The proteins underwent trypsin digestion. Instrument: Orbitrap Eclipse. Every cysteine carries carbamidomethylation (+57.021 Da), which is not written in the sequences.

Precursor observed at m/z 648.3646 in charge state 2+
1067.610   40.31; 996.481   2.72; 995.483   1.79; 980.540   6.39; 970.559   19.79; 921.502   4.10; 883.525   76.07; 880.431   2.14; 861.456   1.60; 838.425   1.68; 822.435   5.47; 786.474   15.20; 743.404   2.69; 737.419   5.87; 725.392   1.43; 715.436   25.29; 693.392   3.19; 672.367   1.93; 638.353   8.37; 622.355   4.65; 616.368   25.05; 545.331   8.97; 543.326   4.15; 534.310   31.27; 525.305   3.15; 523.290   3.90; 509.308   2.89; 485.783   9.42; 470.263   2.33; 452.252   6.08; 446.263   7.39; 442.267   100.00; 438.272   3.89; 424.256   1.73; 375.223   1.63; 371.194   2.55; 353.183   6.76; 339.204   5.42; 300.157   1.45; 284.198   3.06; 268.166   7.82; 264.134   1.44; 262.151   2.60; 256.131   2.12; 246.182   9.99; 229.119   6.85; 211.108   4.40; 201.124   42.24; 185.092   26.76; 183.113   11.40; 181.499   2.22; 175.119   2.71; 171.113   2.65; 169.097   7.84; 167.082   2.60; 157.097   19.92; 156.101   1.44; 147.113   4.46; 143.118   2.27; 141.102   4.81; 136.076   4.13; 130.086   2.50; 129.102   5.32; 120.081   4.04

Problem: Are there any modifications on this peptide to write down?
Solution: The answer is no.

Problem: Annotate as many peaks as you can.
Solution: 147.113 [y1], 246.182 [y2], 375.223 [y3], 446.263 [y4], 545.331 [y5], 616.368 [y6], 715.436 [y7], 786.474 [y8], 883.525 [y9], 442.267 [y9^2+], 970.559 [y10], 485.783 [y10^2+], 1067.610 [y11], 534.310 [y11^2+], 229.119 [b2], 921.502 [b10], 129.102 [y1-H2O], 130.086 [y1-NH3], 525.305 [y11-H2O^2+], 211.108 [b2-H2O], 201.124 [a2], 141.102 [int PA-CO], 143.118 [int AV-CO], 157.097 [int PS-CO], 167.082 [int PS-H2O], 169.097 [int PA], 171.113 [int AV], 185.092 [int PS], 256.131 [int SPA], 268.166 [int PAV], 300.157 [int VAE], 339.204 [int PAVA], 353.183 [int PSPA], 371.194 [int AVAE], 438.272 [int PAVAV], 452.252 [int PSPAV], 509.308 [int PAVAVA], 523.290 [int PSPAVA]

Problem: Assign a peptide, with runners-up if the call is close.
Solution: EVPSPAVAVAEVK
Probability: 99%

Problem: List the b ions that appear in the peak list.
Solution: b2 and b10.

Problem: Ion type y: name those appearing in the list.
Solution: y1, y2, y3, y4, y5, y6, y7, y8, y9, y10 and y11.

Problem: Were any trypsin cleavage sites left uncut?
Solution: None were missed.